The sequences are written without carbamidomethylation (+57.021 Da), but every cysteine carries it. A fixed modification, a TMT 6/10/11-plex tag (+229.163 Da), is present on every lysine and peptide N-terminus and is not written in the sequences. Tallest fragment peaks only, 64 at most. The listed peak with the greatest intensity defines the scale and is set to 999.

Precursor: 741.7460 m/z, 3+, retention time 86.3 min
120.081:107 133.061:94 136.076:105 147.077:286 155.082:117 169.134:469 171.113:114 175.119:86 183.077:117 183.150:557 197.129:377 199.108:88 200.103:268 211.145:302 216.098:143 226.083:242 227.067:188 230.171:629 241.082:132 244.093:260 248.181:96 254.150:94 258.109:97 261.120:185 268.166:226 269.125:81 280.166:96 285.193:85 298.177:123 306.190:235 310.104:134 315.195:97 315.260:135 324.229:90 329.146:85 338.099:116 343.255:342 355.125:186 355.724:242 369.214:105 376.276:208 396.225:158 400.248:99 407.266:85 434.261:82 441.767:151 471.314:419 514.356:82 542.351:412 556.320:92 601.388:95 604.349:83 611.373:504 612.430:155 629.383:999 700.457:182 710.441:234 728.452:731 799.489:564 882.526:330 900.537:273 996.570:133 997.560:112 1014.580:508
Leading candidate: IQASVATNPIITPVAQENQ (prob. 99%)
Modified residues: only the fixed ones
Elemental formula: C94[13C]4H164N25[15N]O32
Monoisotopic mass: 2222.2110 Da
Precursor mass error: +2.3 ppm
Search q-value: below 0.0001
Protein's organism: Mus musculus
Residues the ladder does not order: P9-E17
Ion assignments:
y1	147.077
int(PV-CO)	169.134
int(VA)	171.113
int(PI-CO)	183.150
int(PV)	197.129
int(TP)	199.108
int(QA)	200.103
int(PI)	211.145
int(TN)	216.098
cleaved tag	230.171
y2-NH3	244.093
int(QE)	258.109
y2	261.120
int(PVA)	268.166
int(TPV-H2O)	280.166
int(TPV)	298.177
a1	315.260
int(PII)	324.229
int(AQE)	329.146
b1	343.255
int(TPVA)	369.214
int(PVAQ)	396.225
b2	471.314
a3	514.356
b3	542.351
a4	601.388
b4-H2O	611.373
b4	629.383
a5	700.457
b5-H2O	710.441
b5	728.452
b6	799.489
b7-H2O	882.526
b7	900.537
b8-H2O	996.570
b8-NH3	997.560
b8	1014.580

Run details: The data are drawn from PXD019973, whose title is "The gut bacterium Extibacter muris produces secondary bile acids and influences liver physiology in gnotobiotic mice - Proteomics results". The sample was obtained from Mus musculus. Liver lysed in urea/CHAPS buffer, desalted, TMT-10-plex labelled; nano-UPLC (C18, 150 min gradient) on Q Exactive HF; search against mouse UniProt in ProteomeDiscoverer 2.2. Sample conditions: material: liver. Proteolysis was carried out with trypsin. Acquisition instrument: Q Exactive HF.